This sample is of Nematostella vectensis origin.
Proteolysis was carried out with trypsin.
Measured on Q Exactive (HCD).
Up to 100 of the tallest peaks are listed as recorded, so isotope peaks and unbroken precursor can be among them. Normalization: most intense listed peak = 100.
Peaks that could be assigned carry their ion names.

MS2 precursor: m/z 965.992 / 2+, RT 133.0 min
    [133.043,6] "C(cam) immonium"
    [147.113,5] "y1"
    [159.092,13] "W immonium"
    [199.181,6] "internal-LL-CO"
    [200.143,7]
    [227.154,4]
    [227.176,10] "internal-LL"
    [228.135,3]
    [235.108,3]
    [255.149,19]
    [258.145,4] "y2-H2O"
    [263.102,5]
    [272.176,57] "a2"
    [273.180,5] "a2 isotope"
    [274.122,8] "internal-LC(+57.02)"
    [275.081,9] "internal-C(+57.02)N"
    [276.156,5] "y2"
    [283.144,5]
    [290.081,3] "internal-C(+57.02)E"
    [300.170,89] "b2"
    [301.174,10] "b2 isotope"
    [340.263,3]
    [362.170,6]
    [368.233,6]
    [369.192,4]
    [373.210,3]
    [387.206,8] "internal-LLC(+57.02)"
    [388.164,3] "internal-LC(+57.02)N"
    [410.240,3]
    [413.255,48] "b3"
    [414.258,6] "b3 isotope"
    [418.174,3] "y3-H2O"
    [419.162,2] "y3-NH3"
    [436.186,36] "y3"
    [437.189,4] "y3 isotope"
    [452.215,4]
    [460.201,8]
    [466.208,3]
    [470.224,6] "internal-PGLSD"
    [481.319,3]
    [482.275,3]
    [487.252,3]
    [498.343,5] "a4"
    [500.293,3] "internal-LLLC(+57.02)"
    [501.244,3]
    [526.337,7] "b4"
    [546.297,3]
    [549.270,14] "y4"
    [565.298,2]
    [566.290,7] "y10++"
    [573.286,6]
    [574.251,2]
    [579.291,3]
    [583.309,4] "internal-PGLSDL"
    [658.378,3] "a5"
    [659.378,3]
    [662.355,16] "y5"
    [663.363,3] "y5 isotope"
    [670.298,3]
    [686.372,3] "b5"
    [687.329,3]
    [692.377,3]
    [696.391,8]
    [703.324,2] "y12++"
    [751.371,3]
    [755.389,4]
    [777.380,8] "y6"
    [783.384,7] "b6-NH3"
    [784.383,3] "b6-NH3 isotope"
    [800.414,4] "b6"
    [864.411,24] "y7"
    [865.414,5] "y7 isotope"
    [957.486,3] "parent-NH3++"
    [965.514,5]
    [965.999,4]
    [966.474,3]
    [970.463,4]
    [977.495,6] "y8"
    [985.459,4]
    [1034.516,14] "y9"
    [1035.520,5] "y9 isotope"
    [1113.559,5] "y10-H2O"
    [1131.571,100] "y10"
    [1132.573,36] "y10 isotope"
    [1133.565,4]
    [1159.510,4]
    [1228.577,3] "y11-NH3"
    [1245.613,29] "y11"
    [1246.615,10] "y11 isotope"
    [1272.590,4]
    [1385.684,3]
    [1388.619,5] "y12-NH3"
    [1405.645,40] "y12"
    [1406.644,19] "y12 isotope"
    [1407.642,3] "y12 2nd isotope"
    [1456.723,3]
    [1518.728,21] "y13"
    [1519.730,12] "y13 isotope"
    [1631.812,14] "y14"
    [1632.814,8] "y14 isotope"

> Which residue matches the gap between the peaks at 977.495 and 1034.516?
A residue mass of 57.021, that of glycine (G), matches the observed gap of 57.021.

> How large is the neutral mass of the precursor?
The expression (m/z − 1.00728) × 2 evaluates to 1929.969 Da.

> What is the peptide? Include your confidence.
WLLLC(+57.02)NPGLSDLIC(+57.02)EK
Estimated confidence: 0.99

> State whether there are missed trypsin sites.
Zero missed sites.

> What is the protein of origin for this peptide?
Alpha-1,4 glucan phosphorylase (NEMVEDRAFT_v1g246875, A7SR65), residues 478 to 493.